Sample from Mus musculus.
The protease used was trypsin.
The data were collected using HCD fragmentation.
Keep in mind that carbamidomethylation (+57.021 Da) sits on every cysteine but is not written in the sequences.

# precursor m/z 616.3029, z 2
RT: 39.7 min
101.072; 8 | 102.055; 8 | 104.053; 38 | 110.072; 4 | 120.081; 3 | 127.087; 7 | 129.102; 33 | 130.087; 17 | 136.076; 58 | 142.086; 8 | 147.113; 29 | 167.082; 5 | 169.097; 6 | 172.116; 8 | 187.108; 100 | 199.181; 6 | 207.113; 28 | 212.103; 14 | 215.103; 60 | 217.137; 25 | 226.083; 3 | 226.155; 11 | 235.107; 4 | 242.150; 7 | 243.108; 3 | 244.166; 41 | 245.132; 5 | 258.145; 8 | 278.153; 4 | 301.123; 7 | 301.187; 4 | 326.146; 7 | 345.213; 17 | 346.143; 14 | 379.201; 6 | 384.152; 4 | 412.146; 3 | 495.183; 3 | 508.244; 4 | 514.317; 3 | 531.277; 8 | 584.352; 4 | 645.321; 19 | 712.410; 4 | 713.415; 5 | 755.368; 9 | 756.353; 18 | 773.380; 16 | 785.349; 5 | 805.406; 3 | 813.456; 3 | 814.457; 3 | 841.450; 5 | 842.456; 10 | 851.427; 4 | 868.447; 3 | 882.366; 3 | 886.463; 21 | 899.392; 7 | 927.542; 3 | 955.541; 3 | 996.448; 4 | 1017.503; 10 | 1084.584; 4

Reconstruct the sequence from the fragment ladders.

For the precursor at m/z 616.3029 in charge state 2+, the neutral mass is 1230.591 Da.

Here is the y series, read from the C-terminus and starting from water plus a proton (19.018):
y1 147.113: +128.095 = K
y2 244.166: +97.053 = P
y3 345.213: +101.047 = T
y? 531.277: +186.064 = a gap (could be W, or A + D, or E + G, in either order)
y? 645.321: +114.044 = N
y? 773.380: +128.059 = Q
y? 886.463: +113.083 = L/I
y? 1017.503: +131.040 = M
Subtracting the last y ion from MH+: 214.10 = a gap (could be D + V, in either order)

The b ions, taken from the N-terminus, build up from a proton (1.007):
b2 215.103: +214.096 = a gap (could be D + V, in either order)
b3 346.143: +131.040 = M

Partial sequence: [214.096 Da]MLQN[186.064 Da]TPK. Each L may be isoleucine.

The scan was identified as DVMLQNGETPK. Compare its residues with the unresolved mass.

Gap 214.096 -> DV (214.095)
Gap 186.064 -> GE (186.064)
Calculated mass 1230.591 Da; observed 1230.591 Da.

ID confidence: confident, 99%
Fragment ions:
y1	147.113
y2	244.166
y3	345.213
y5	531.277
y6	645.321
y7	773.380
y8	886.463
y9	1017.503
b2	215.103
b3	346.143
y1-H2O	129.102
y1-NH3	130.087
y2-H2O	226.155
y7-H2O	755.368
y7-NH3	756.353
y8-H2O	868.447
a2	187.108
int ML-CO	217.137
int LQ	242.150
int QN	243.108
int ML	245.132
imm. Q	101.072
imm. E	102.055
imm. M	104.053